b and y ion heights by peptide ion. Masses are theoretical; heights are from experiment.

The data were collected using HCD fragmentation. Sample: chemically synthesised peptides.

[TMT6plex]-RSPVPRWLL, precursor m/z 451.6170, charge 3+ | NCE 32
132.102 22 y1
193.639 35 b1 2+
237.155 39 b2 2+
245.186 8 y2
335.216 19 b4 2+
342.713 8 y5 2+
386.271 4 b1
431.265 2 y3
440.774 21 y7 2+
461.793 17 b6 2+
554.833 5 b7 2+
611.375 6 b8 2+
669.424 7 b4
684.419 100 y5
880.540 42 y7
967.572 6 y8

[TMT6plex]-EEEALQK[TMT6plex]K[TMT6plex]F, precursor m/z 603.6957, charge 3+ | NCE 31
359.213 50 b1
440.805 18 y3 2+
488.255 58 b2
504.834 30 y4 2+
523.344 45 y2
561.376 28 y5 2+
596.895 100 y6 2+
617.298 69 b3
643.871 30 b7 2+
661.416 57 y7 2+
688.335 65 b4
725.937 53 y8 2+
801.419 40 b5
880.602 12 y3
929.478 21 b6

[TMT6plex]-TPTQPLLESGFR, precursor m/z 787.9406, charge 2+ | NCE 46
175.119 82 y1
331.218 100 b1
379.209 19 y3
428.271 1 b2
466.241 80 y4
529.318 27 b3
595.283 14 y5
657.377 75 b4
708.367 17 y6
754.430 4 b5
821.452 8 y7
867.514 10 b6
918.504 41 y8
980.598 1 b7
1046.563 4 y9
1147.611 6 y10
1244.663 18 y11

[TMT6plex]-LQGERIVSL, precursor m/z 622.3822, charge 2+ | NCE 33
132.102 10 y1
219.134 77 y2
318.202 11 y3
343.254 81 b1
407.243 98 b5 2+
463.785 32 b6 2+
471.313 40 b2
513.319 93 b7 2+
528.334 10 b3
556.835 100 b8 2+
587.388 42 y5
657.377 44 b4
716.430 5 y6
773.452 34 y7
813.478 3 b5
901.510 63 y8
926.562 4 b6
1025.630 6 b7

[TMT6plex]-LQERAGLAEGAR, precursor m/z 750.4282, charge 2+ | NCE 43
175.119 100 y1
246.156 5 y2
303.178 80 y3
343.254 44 b1
432.220 6 y4
442.761 4 b6 2+
450.754 11 y9 2+
471.313 29 b2
499.303 3 b7 2+
503.257 10 y5
515.275 2 y10 2+
534.822 6 b8 2+
579.305 4 y11 2+
599.343 15 b9 2+
600.355 18 b3
616.341 4 y6
627.854 9 b10 2+
663.372 8 b11 2+
673.363 17 y7
744.400 25 y8
756.457 6 b4
884.515 4 b6
900.501 2 y9
997.599 3 b7
1068.636 3 b8
1197.679 6 b9
1254.700 4 b10

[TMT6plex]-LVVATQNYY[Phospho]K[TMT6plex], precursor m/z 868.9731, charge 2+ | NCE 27
343.254 68 b1
376.276 31 y1
442.323 100 b2
541.391 89 b3
612.428 55 b4
619.305 19 y2
697.850 6 y9 2+
713.476 25 b5
782.369 21 y3
841.534 25 b6
896.412 37 y4
955.577 16 b7
1024.470 7 y5
1118.641 8 b8
1125.518 36 y6
1196.555 52 y7
1295.623 37 y8
1361.670 6 b9
1394.692 29 y9

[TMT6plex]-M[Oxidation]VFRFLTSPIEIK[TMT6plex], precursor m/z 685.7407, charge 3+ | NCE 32
376.276 100 y1
414.773 100 y5 2+
489.360 100 y2
614.341 67 b8 2+
618.402 100 y3
783.931 33 b11 2+
828.539 67 y5

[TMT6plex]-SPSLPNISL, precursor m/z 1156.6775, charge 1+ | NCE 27
317.202 14 b1
501.287 11 b3
543.314 18 y5
614.371 100 b4
656.398 3 y6
711.424 2 b5
825.467 13 b6
840.483 28 y8
938.551 31 b7
1025.583 13 b8

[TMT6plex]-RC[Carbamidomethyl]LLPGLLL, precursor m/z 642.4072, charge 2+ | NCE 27
132.102 2 y1
245.186 16 y2
386.739 6 b4 2+
435.265 2 b5 2+
463.776 10 b6 2+
512.344 20 y5
520.318 49 b7 2+
576.860 100 b8 2+
625.428 3 y6
659.386 4 b3
772.470 19 b4
926.544 3 b6
1039.628 12 b7